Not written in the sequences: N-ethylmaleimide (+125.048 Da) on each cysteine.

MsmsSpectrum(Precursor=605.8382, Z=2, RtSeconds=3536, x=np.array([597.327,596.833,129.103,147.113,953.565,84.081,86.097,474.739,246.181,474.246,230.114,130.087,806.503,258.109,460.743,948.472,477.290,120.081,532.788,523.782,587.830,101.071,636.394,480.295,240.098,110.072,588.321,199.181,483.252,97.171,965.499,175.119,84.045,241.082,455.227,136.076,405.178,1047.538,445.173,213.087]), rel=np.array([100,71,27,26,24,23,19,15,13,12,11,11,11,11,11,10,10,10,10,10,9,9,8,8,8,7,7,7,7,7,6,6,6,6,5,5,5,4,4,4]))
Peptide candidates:
* QEFGIRPHVK [0.99]
PTMs: none
Theoretical neutral mass: 1209.6618 Da
Precursor mass error: +0.0 ppm
Bond coverage: 6 of 9
Measured neutral mass: 1209.662 Da
Residues whose order the peaks leave open: Q1-E2, G4-I5, P7-H8
Peak annotations: 147.11 = y1, 246.18 = y2, 480.30 = y4, 636.39 = y5, 806.50 = y7, 953.57 = y8, 477.29 = y8++, 258.11 = b2, 405.18 = b3, 965.50 = b8, 483.25 = b8++, 532.79 = b9++, 129.10 = y1-H2O, 130.09 = y1-NH3, 240.10 = b2-H2O, 241.08 = b2-NH3, 445.17 = b4-NH3, 948.47 = b8-NH3, 474.25 = b8-H2O++, 474.74 = b8-NH3++, 1047.54 = b9-NH3, 523.78 = b9-H2O++, 101.07 = a1, 230.11 = a2, 596.83 = p-H2O++, 597.33 = p-NH3++, 84.05 = E-H2O immonium, 84.08 = K-NH3 immonium, 86.10 = L/I immonium, 110.07 = H immonium, 120.08 = F immonium

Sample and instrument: The specimen is from Drosophila melanogaster. Conditions of this sample: strain: S2R+; material: cells; genotype: control knockdown (lacZ dsRNA). The proteins underwent trypsin digestion. Measured on Q Exactive Plus (HCD).